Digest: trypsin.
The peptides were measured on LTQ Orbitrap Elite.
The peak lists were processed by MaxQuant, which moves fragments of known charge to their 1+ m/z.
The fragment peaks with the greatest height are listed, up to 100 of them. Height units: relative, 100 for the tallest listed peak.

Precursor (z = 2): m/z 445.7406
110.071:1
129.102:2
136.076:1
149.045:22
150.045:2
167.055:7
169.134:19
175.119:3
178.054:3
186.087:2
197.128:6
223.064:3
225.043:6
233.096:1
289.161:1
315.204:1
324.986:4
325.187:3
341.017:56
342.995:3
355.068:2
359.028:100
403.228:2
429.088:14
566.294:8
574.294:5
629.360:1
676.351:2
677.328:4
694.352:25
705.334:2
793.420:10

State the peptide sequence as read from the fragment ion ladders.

Precursor m/z 445.7406, charge 2+, neutral mass 889.467 Da.

y ions: C-terminus first, starting mass water plus a proton (19.018):
y1 175.119: +156.101 = R
y3 403.228: +228.109 = maybe D + L/I, or E + V, or M + P; order not shown
y4 566.294: +163.066 = Y
y5 694.352: +128.058 = Q
y6 793.420: +99.068 = V
Interval from the last y ion to the full peptide (MH+): 97.05 = P

Start at 1.007 (a proton) and follow the b series from the N-terminus:
b2 197.128: +196.121 = maybe P + V; order not shown
b3 325.187: +128.059 = Q

What the steps support is PVQY<228.109>R; they leave the rest open.

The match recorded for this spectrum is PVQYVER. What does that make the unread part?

VE accounts for the 228.109 gap (calc. 228.111).
Calculated mass 889.466 Da; observed 889.467 Da.

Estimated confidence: 99%
Identified fragments:
175.119: y1
403.228: y3
566.294: y4
694.352: y5
793.420: y6
197.128: b2
325.187: b3
677.328: y5-NH3
169.134: a2
136.076: immonium Y